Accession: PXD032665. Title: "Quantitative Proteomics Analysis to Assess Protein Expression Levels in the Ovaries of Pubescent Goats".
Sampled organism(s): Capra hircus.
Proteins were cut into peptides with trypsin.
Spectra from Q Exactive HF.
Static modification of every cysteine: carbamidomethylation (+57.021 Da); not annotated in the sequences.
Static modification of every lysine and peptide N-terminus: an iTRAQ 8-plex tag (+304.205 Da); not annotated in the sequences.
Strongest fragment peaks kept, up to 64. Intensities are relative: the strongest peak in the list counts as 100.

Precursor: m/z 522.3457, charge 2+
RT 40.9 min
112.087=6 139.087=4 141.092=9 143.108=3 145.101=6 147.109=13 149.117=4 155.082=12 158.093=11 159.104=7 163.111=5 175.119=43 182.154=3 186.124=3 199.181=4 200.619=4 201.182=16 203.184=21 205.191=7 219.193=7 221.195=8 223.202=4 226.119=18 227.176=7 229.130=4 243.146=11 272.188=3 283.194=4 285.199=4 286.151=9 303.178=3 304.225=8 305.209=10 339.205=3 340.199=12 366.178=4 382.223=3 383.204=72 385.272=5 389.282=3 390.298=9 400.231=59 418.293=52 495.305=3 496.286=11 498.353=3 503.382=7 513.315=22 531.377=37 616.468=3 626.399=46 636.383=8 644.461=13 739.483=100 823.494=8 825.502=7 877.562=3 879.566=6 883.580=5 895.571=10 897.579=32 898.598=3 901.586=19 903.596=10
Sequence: LLLPGAR
Confidence: 0.95
Also possible: -
Theoretical neutral mass: 1042.6806 Da; Cleavages seen: 5 of 6; Precursor neutral mass: 1042.677 Da; Residues whose order the peaks leave open: G5-A6
Matched peaks:
112.087	immonium R-NH3
155.082	int PG
158.093	y1-NH3
175.119	y1
199.181	int LL-CO
200.619	y4++
226.119	int PGA
227.176	int LL
229.130	y2-NH3
286.151	y3-NH3
303.178	y3
339.205	int LPGA
382.223	y4-H2O
383.204	y4-NH3
390.298	a1
400.231	y4
418.293	b1
496.286	y5-NH3
503.382	a2
513.315	y5
531.377	b2
616.468	a3
626.399	y6
644.461	b3